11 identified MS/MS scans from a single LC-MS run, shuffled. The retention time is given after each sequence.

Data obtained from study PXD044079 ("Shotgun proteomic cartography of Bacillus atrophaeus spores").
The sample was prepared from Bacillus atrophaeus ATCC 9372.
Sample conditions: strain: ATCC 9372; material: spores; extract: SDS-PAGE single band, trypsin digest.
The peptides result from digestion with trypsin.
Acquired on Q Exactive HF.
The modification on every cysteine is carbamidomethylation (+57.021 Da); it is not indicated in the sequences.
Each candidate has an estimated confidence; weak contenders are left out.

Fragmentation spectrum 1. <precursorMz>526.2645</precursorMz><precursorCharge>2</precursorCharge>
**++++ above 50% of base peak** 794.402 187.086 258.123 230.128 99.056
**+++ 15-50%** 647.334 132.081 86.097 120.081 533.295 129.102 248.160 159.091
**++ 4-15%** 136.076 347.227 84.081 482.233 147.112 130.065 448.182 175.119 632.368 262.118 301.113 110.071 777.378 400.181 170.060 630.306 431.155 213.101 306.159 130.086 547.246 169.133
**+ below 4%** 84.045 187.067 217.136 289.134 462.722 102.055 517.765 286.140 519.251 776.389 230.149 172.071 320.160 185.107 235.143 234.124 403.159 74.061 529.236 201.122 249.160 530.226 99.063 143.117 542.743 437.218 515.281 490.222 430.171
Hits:
  AWFNGEVTK (prob. 99%)
Marked peaks: y7 = 794.402, b2 = 258.123, a2 = 230.128, y6 = 647.334, immonium F = 120.081, y5 = 533.295, y1-H2O = 129.102, y2 = 248.160, immonium W = 159.091, y3 = 347.227, immonium K-NH3 = 84.081, y8-NH3++ = 482.233, y1 = 147.112, FNGE internal = 448.182, FN internal = 262.118, NGE internal = 301.113, y7-NH3 = 777.378, NGEV internal = 400.181, y6-NH3 = 630.306, y1-NH3 = 130.086, immonium E-H2O = 84.045, immonium E = 102.055, GEV internal = 286.140, y7-H2O = 776.389, y2-H2O = 230.149, NG internal = 172.071, FN-CO internal = 234.124, immonium T = 74.061, VT internal = 201.122, y5-H2O = 515.281
tR = 68.7 min

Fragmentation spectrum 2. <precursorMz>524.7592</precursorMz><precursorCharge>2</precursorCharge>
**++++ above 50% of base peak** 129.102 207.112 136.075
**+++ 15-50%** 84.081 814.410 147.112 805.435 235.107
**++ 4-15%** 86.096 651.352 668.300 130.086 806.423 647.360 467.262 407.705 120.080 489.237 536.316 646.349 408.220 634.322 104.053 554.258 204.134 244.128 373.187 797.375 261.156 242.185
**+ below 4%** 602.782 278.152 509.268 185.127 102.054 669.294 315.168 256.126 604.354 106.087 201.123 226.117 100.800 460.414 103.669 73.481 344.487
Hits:
  AYYDKFNK (prob. 99%)
Marked peaks: y1-H2O = 129.102, a2 = 207.112, immonium Y = 136.075, immonium K-NH3 = 84.081, y6 = 814.410, y1 = 147.112, b2 = 235.107, y5 = 651.352, y1-NH3 = 130.086, y6++ = 407.705, immonium F = 120.080, y7++ = 489.237, y4 = 536.316, y3 = 408.220, y5-NH3 = 634.322, YDKF internal = 554.258, y2-NH3 = 244.128, y6-NH3 = 797.375, y2 = 261.156
tR = 35.4 min

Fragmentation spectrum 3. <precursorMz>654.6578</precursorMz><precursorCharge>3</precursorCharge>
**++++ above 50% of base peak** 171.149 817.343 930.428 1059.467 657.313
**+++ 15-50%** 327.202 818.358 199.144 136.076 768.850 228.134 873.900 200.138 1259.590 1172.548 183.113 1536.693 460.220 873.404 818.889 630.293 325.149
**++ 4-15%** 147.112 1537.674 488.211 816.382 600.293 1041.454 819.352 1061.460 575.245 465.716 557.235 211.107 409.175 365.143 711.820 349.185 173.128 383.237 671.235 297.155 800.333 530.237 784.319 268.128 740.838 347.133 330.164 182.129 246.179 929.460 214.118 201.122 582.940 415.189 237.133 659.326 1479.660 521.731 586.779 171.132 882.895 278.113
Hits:
  VVQVGGYSLELCGGCHVK (prob. 99%)
Marked peaks: a2 = 171.149, y7 = 817.343, y8 = 930.428, y9 = 1059.467, y6 = 657.313, b3 = 327.202, b2 = 199.144, immonium Y = 136.076, y14++ = 768.850, VQ internal = 228.134, y16-NH3++ = 873.900, VQ-CO internal = 200.138, y11 = 1259.590, y10 = 1172.548, SL-H2O internal = 183.113, y14 = 1536.693, y16-H2O++ = 873.404, y11++ = 630.293, y1 = 147.112, y5 = 600.293, y9-H2O = 1041.454, y8++ = 465.716, y7++ = 409.175, GGYS internal = 365.143, y12++ = 711.820, SL-CO internal = 173.128, y3 = 383.237, y9++ = 530.237, SLE internal = 330.164, y2 = 246.179, VGG internal = 214.118, SL internal = 201.122, HV internal = 237.133, y13 = 1479.660, y9-NH3++ = 521.731, y10++ = 586.779, GGY internal = 278.113
tR = 80.7 min

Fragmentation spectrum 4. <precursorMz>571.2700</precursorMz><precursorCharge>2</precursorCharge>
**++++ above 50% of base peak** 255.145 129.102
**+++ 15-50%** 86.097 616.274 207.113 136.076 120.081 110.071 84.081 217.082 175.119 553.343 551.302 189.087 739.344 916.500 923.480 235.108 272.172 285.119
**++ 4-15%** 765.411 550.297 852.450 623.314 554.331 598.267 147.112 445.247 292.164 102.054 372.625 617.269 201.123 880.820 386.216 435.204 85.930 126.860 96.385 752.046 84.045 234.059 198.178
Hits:
  SFYKPSFHE (prob. 95%)
Marked peaks: y5 = 616.274, a2 = 207.113, immonium Y = 136.076, immonium F = 120.081, immonium H = 110.071, immonium K-NH3 = 84.081, b2 = 235.108, y2 = 285.119, b5 = 623.314, y5-H2O = 598.267, immonium E = 102.054, immonium E-H2O = 84.045
tR = 53.0 min

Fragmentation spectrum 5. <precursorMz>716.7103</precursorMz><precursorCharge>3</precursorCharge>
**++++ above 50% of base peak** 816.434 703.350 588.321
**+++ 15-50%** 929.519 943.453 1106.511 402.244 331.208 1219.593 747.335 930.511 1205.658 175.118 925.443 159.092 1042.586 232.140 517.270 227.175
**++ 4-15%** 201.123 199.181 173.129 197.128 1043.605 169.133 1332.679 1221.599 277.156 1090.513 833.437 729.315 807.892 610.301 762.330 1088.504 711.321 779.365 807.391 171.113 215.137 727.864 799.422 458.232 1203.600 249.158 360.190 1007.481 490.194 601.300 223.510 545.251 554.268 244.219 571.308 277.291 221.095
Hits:
  EKAETGMPVYLLLDWAVGR (prob. 99%)
Marked peaks: y7 = 816.434, y6 = 703.350, y5 = 588.321, y8 = 929.519, b9 = 943.453, b10 = 1106.511, y4 = 402.244, y3 = 331.208, b11 = 1219.593, b7 = 747.335, y10 = 1205.658, y1 = 175.118, b9-H2O = 925.443, immonium W = 159.092, y9 = 1042.586, y2 = 232.140, LL internal = 227.175, LL-CO internal = 199.181, PV internal = 197.128, PV-CO internal = 169.133, b12 = 1332.679, YL internal = 277.156, b7-H2O = 729.315, b11++ = 610.301, b10-H2O = 1088.504, AV internal = 171.113, YL-CO internal = 249.158, PVY internal = 360.190, b11-H2O++ = 601.300, b10-NH3++ = 545.251
tR = 120.3 min

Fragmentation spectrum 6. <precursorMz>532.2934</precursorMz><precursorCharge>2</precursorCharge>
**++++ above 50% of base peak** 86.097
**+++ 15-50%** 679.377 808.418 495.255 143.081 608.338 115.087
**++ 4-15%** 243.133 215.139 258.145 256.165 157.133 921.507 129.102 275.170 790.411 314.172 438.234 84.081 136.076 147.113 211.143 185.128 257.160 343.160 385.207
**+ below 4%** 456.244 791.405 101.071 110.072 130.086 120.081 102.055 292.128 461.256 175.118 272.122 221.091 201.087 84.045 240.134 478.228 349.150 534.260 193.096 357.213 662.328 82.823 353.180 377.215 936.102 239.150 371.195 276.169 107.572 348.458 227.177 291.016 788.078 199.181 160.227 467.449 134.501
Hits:
  AAIEALGYQK (prob. 99%)
Marked peaks: immonium L/I = 86.097, y6 = 679.377, y7 = 808.418, y4 = 495.255, b2 = 143.081, y5 = 608.338, a2 = 115.087, IE internal = 243.133, IE-CO internal = 215.139, y2-NH3 = 258.145, b3 = 256.165, AI-CO internal = 157.133, y8 = 921.507, y1-H2O = 129.102, y2 = 275.170, y7-H2O = 790.411, AIE internal = 314.172, y3 = 438.234, immonium K-NH3 = 84.081, immonium Y = 136.076, y1 = 147.113, AI internal = 185.128, y2-H2O = 257.160, b4 = 385.207, b5 = 456.244, immonium Q = 101.071, y1-NH3 = 130.086, immonium E = 102.055, YQ internal = 292.128, y8++ = 461.256, GY internal = 221.091, EA internal = 201.087, immonium E-H2O = 84.045, y4-NH3 = 478.228, GYQ internal = 349.150, GY-CO internal = 193.096, a4 = 357.213, EALG internal = 371.195
tR = 58.0 min

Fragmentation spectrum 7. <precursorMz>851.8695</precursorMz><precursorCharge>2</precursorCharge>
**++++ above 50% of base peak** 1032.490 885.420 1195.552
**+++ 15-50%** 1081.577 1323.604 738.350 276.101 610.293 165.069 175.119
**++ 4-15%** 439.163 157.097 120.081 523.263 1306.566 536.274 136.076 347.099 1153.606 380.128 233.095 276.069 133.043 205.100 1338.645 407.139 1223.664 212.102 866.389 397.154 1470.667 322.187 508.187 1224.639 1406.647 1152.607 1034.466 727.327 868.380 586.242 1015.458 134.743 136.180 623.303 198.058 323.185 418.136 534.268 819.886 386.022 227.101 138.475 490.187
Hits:
  TMM[Oxidation]QYFFQSSNFR (prob. 99%)
Marked peaks: y8 = 1032.490, y7 = 885.420, y9 = 1195.552, y10 = 1323.604, y6 = 738.350, M[Oxidation]Q internal = 276.101, y5 = 610.293, y1 = 175.119, M[Oxidation]QY internal = 439.163, immonium F = 120.081, y4 = 523.263, immonium Y = 136.076, b3 = 380.128, b2 = 233.095, a2 = 205.100, MM[Oxidation]Q internal = 407.139, y2 = 322.187, b4 = 508.187, y11-CH4SO = 1406.647, y8-NH3 = 1015.458
tR = 98.9 min

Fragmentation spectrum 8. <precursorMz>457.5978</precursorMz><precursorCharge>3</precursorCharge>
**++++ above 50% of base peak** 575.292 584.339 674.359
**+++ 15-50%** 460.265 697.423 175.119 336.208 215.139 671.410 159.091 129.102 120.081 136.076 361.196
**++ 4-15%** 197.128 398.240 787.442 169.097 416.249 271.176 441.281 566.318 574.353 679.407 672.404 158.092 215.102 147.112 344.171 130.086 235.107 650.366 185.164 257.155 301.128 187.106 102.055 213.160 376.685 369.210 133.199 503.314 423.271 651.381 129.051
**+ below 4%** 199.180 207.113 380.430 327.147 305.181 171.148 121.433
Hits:
  KSLSPALVDVWR (prob. 99%)
Marked peaks: y4 = 575.292, b6 = 584.339, y5 = 674.359, y3 = 460.265, b7 = 697.423, y1 = 175.119, immonium W = 159.091, y2 = 361.196, b4-H2O = 398.240, y6 = 787.442, PA internal = 169.097, b4 = 416.249, b7-H2O = 679.407, y1-NH3 = 158.092, VD internal = 215.102, y2-NH3 = 344.171, LV-CO internal = 185.164, b5++ = 257.155, VD-CO internal = 187.106, LV internal = 213.160, LSPA internal = 369.210
tR = 85.2 min

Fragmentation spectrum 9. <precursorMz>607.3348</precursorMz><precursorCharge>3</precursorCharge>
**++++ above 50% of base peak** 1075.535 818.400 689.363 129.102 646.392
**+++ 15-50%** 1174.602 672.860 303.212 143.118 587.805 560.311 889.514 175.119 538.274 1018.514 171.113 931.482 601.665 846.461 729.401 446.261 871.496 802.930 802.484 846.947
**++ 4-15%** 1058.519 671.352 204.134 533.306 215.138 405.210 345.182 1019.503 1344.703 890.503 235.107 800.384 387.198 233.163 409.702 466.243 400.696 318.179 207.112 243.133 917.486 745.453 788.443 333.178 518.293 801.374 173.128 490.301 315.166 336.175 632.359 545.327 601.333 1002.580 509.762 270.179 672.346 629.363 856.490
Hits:
  KSFLGIVGSLEEQEKR (prob. 99%)
Marked peaks: y9 = 1075.535, y6 = 818.400, y5 = 689.363, b6 = 646.392, y10 = 1174.602, y12++ = 672.860, y2 = 303.212, LG-CO internal = 143.118, y10++ = 587.805, y4 = 560.311, b9 = 889.514, y1 = 175.119, y9++ = 538.274, y8 = 1018.514, LG internal = 171.113, y7 = 931.482, parent-NH3+++ = 601.665, y15++ = 846.461, y13++ = 729.401, b9-H2O = 871.496, y14++ = 802.930, b8 = 802.484, y9-NH3 = 1058.519, y5-H2O = 671.352, b5 = 533.306, LE-CO internal = 215.138, SFLG internal = 405.210, y5++ = 345.182, y12 = 1344.703, SF internal = 235.107, y6-H2O = 800.384, y6++ = 409.702, y7++ = 466.243, y6-H2O++ = 400.696, FLG internal = 318.179, SF-CO internal = 207.112, LE internal = 243.133, b7 = 745.453, y6-NH3 = 801.374, y5-H2O++ = 336.175, parent-H2O+++ = 601.333, y8++ = 509.762, GIV internal = 270.179, b6-NH3 = 629.363
tR = 84.5 min

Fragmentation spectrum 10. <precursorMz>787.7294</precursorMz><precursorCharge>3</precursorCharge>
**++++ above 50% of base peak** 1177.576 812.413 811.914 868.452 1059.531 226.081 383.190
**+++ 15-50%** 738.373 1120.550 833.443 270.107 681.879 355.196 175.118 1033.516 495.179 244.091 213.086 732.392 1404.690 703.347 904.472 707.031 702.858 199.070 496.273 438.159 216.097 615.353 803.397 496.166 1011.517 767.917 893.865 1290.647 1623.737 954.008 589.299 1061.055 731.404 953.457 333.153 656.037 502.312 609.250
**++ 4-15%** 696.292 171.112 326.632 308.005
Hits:
  ENPDGLIFANLGSEATTEQAKR (prob. 99%)
Marked peaks: y11 = 1177.576, y15++ 13C = 812.413, y15++ = 811.914, y16++ = 868.452, y20++ = 1059.531, b2-H2O = 226.081, PDGL internal = 383.190, y14++ = 738.373, y10 = 1120.550, y7 = 833.443, PDG internal = 270.107, y1 = 175.118, y9 = 1033.516, b5-H2O = 495.179, b2 = 244.091, PD internal = 213.086, y6 = 732.392, y13 = 1404.690, y8 = 904.472, y13++ = 702.858, PDGLI internal = 496.273, b4-H2O = 438.159, a2 = 216.097, y15-NH3++ = 803.397, b5-NH3 = 496.166, y12 = 1290.647, y11++ = 589.299, FAN internal = 333.153, y4 = 502.312, b6-NH3 = 609.250, GL internal = 171.112
tR = 96.4 min

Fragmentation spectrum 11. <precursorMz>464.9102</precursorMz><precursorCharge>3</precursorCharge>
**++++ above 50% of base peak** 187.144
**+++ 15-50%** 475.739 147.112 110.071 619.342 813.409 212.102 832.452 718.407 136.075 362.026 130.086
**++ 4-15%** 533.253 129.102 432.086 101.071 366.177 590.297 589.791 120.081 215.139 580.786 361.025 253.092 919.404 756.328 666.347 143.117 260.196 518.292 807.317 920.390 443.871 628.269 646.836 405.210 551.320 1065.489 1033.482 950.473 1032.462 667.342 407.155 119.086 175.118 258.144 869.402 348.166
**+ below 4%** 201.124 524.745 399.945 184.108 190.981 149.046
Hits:
  TLLDHFDQYIK (prob. 99%)
Marked peaks: a2 = 187.144, y7++ = 475.739, y1 = 147.112, immonium H = 110.071, y6 = 813.409, immonium Y = 136.075, y1-NH3 = 130.086, y8++ = 533.253, y1-H2O = 129.102, immonium Q = 101.071, LDH internal = 366.177, y9++ 13C = 590.297, y9++ = 589.791, immonium F = 120.081, b2 = 215.139, y9-H2O++ = 580.786, DH internal = 253.092, y5 = 666.347, y2 = 260.196, QYI internal = 405.210, y4 = 551.320, y8 = 1065.489, y7 = 950.473, DQY internal = 407.155, y8-NH3++ = 524.745
tR = 101.0 min